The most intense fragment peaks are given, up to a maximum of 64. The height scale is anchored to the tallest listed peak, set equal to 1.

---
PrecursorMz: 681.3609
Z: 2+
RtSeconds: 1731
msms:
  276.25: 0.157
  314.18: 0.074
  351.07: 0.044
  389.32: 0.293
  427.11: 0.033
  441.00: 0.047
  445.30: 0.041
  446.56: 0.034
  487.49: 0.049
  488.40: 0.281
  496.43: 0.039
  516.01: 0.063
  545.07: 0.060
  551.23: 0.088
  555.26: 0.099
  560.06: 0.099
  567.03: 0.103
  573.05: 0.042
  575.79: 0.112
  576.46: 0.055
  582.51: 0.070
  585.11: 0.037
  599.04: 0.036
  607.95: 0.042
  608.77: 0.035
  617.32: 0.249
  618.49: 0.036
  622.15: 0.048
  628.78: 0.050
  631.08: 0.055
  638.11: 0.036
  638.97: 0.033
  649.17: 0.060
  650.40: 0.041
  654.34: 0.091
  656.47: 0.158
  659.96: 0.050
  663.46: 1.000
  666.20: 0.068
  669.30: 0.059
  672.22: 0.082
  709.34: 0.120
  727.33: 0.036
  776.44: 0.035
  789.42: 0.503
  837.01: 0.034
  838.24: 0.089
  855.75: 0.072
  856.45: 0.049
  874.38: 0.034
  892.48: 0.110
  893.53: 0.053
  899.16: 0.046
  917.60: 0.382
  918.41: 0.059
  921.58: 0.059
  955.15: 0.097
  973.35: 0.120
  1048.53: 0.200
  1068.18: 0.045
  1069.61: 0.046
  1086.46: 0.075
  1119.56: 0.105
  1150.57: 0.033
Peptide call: ELAMQTAEVITR [99%]
Modifications: none
Formula: C57H100N16O20S
Calculated mass: 1360.7021 Da
Backbone bonds with an ion: 8 of 11
Organism: Trypanosoma brucei
Observed mass: 1360.707 Da
Marked peaks: y2 (276.25) | b3 (314.18) | y3 (389.32) | b4-H2O (427.11) | b4 (445.30) | y4 (488.40) | y10-H2O 2+ (551.23) | b5-H2O (555.26) | y5 (617.32) | y5 M+1 (618.49) | b6-H2O (656.47) | parent-H2O 2+ (672.22) | b7-H2O (727.33) | y7 (789.42) | b8-H2O (856.45) | b8 (874.38) | y8 (917.60) | y8 M+1 (918.41) | b9 (973.35) | y9 (1048.53) | b10-NH3 (1069.61) | b10 (1086.46) | y10 (1119.56)

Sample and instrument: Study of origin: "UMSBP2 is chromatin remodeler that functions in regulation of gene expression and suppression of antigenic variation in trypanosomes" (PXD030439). The sample was sourced from Trypanosoma brucei. Cell lysate passed over TbUMSBP2 affinity column; high-salt eluates separated by SDS-PAGE, bands excised and trypsin-digested; peptides analysed by LC-MS/MS on LTQ Orbitrap. Recorded for this sample: material: cell lysate; treatment: affinity pull-down with TbUMSBP2 bait; extract: high-salt eluate, SDS-PAGE gel band, tryptic digest. The protease here was trypsin. The measurements used LTQ Orbitrap as the mass spectrometer and CID for fragmentation. Expect fragment mass errors of up to 0.5 m/z.